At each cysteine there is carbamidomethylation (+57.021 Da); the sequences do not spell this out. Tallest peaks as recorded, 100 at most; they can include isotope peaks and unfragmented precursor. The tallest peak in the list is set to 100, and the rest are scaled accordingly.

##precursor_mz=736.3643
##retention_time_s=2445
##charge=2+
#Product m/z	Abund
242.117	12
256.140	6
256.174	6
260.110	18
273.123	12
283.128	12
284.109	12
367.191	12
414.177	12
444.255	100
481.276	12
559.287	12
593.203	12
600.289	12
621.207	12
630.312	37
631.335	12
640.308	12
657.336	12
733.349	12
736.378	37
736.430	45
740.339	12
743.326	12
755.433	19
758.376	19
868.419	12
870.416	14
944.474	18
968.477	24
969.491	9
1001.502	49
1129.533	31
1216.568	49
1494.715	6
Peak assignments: 444.255 -> y4; 559.287 -> y5; 630.312 -> y6; 758.376 -> y7; 1129.533 -> y10; 1216.568 -> y11
Call: GVVSQGWQADPATR
Posterior probability: 99%
Other possibilities: nothing close
Modified residues: none
Error: -5.1 ppm
Intensity explained: 35%
Bonds covered: 6 of 13
Precursor neutral mass: 1470.714 Da
Order not fixed by the main ion series: G1-V3, Q5-W7, P11-R14

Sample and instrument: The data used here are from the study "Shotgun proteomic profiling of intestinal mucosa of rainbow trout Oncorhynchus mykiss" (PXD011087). Organism of origin: Oncorhynchus mykiss. Conditions of this sample: material: posterior intestinal mucosa; treatment: Yersinia ruckeri biotype 1 (CSF007-82) bath exposure; time: 3 days post exposure; extract: FASP tryptic digest. Enzymatic digestion was performed using trypsin. Measured on TripleTOF 5600.